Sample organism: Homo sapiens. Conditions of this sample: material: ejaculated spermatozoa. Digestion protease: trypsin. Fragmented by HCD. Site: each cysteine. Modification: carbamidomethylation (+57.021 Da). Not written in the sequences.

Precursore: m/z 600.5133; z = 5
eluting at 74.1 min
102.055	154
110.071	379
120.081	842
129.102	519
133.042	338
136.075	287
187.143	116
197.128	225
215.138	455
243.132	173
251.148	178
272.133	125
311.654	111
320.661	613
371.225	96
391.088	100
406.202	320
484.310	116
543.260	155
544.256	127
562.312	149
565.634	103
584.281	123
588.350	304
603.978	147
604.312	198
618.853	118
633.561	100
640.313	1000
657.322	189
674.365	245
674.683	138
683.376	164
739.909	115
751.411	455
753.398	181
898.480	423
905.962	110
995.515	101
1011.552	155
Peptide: ELILHYFLCDDTIEIKELLPHSSGR
Estimated confidence: confident
PTMs: only the fixed ones; Formula: C135H212N34O41S; Calculated monoisotopic mass: 2997.5270 Da; Protein match: EF-hand domain-containing family member C2 (EFHC2, Q5JST6); Location: 248-272; Protein's organism: Homo sapiens; Observed mass: 2997.530 Da; Order not shown by the fragments: E1-L2, I3-L8, D11-T12, E17-L18, S22-R25
Interpreted peaks:
102.055	154 a1
110.071	379 imm H
120.081	842 imm F
129.102	519 ?
133.042	338 imm C(cam)
136.075	287 imm Y
187.143	116 ?
197.128	225 ?
215.138	455 a2
243.132	173 b2
251.148	178 int LH
272.133	125 y5²⁺
311.654	111 y6-H2O²⁺
320.661	613 y6²⁺
371.225	96 int EIK
391.088	100 int CDD
406.202	320 y4
484.310	116 int IEIK
543.260	155 y5
544.256	127 ?
562.312	149 y10²⁺
565.634	103 y15³⁺
584.281	123 ?
588.350	304 b5-H2O
603.978	147 y16³⁺
604.312	198 y16³⁺ M+1
618.853	118 y11²⁺
633.561	100 ?
640.313	1000 y6
657.322	189 y17³⁺
674.365	245 y12-H2O²⁺
674.683	138 ?
683.376	164 y12²⁺
739.909	115 y13²⁺
751.411	455 b6-H2O
753.398	181 y7
898.480	423 b7-H2O
905.962	110 ?
995.515	101 y9
1011.552	155 b8-H2O